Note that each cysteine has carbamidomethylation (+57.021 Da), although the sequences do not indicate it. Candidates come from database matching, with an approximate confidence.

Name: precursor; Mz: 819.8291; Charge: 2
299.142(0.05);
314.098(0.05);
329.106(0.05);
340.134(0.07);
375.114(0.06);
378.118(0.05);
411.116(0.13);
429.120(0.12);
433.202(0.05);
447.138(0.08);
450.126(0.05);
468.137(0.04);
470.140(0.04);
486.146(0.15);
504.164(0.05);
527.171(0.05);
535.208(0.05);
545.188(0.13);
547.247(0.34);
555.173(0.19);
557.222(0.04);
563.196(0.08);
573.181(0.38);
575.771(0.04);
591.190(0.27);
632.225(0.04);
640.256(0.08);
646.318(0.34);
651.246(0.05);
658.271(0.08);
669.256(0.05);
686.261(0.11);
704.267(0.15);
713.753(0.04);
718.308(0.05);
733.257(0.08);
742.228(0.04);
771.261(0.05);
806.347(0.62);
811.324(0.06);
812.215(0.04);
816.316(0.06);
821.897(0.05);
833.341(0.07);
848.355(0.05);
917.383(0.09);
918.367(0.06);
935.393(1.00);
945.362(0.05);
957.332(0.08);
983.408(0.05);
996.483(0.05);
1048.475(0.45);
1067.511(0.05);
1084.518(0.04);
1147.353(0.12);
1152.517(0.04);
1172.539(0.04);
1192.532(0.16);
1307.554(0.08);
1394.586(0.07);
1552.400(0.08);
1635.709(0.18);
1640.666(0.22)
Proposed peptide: EDSDGSIECVNEER
Reliability: very high
Lower-ranked matches: none found
PTMs: only the fixed ones
Chemical formula: C62H99N19O31S
Theoretical neutral mass: 1637.6475 Da
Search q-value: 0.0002
Protein's organism: Homo sapiens
Measured neutral mass: 1637.644 Da
Stretches of unproven order: E1-D2, E12-R14
Assigned peaks:
935.39: y7
806.35: y6
1048.48: y8
573.18: b6-H2O
646.32: y5
547.25: y4
591.19: b6
1192.53: y10
486.15: b5-H2O
704.27: b7
429.12: b4-H2O
686.26: b7-H2O
917.38: y7-H2O
563.20: a6
1307.55: y11
447.14: b4
1394.59: y12
811.32: precursor-NH3++
375.11: internal-DSDG
918.37: y7-NH3
504.16: b5
433.20: y3
314.10: b3-H2O

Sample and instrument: Biological source: Homo sapiens. Digestion: trypsin. Analysis was carried out on timsTOF Pro. Where isotope peaks gave a fragment's charge, it was converted to its singly charged m/z.